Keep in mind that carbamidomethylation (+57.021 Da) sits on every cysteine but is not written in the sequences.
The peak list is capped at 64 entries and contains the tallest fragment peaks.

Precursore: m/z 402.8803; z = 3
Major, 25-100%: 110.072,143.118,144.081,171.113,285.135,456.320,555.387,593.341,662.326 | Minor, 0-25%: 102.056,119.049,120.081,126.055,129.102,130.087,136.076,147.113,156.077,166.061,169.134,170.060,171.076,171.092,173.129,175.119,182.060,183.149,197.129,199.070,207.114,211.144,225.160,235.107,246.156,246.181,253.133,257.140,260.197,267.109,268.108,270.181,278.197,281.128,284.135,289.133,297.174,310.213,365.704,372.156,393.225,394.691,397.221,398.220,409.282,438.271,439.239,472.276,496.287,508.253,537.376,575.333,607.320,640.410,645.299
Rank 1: ESLFHPVLQH, probability 98%
Modified residues: none; Chemical formula: C56H83N15O15; Calculated mass: 1205.6193 Da; Mass error: -0.2 ppm; Share of listed intensity explained: 17%; Cleavages seen: 7 of 9; Protein match: HEAT repeat-containing protein 1 (HEATR1, A0A8V0Y8Z0); Location: 1035-1044; Protein's organism: Gallus gallus; Neutral mass: 1205.619 Da; Specificity: one end was not made by the enzyme
Peak identities:
a1 102.056
H immonium 110.072
F immonium 120.081
y1 156.077
b2-H2O 199.070
y2-NH3 267.109
y2 284.135
y5++ 297.174
y6++ 365.704
y3 397.221
y7++ 439.239
y4 496.287
y5 593.341

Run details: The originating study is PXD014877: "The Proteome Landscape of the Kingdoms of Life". Sample details: organism: Gallus gallus; fraction: high-pH fraction 7. Proteolytic enzyme: trypsin. Mass spectrometer: Q Exactive. Fragmentation method: HCD.